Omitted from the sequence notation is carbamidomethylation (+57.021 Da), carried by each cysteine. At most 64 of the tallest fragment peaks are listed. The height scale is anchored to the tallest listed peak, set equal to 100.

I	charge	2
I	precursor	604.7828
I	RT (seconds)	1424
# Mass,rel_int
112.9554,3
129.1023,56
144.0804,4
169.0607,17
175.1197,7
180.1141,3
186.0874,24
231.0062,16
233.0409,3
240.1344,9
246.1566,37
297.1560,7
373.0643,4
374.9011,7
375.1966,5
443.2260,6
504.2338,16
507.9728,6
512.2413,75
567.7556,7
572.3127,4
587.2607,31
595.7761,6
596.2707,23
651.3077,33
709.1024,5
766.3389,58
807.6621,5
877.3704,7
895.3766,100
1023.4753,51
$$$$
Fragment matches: 169.0607 -> b2-NH3 | 175.1197 -> y1 | 186.0874 -> b2 | 246.1566 -> y2 | 297.1560 -> b3-NH3 | 375.1966 -> y3 | 443.2260 -> b4 | 512.2413 -> y8++ | 567.7556 -> y9-NH3++ | 595.7761 -> prec-H2O++ | 596.2707 -> prec-NH3++ | 651.3077 -> y5 | 766.3389 -> y6 | 877.3704 -> y7-H2O | 895.3766 -> y7 | 1023.4753 -> y8
First choice: GQKEDFEEAR
Chance of being right: 99%
Other candidates: none
Modified residues: none
Chemical formula: C50H77N15O20
Error: +3.4 ppm
Matched intensity: 73%
Backbone bonds with an ion: 7 of 9
Neutral mass: 1207.551 Da

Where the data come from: The sample was prepared from Homo sapiens. Fragmentation was done with HCD.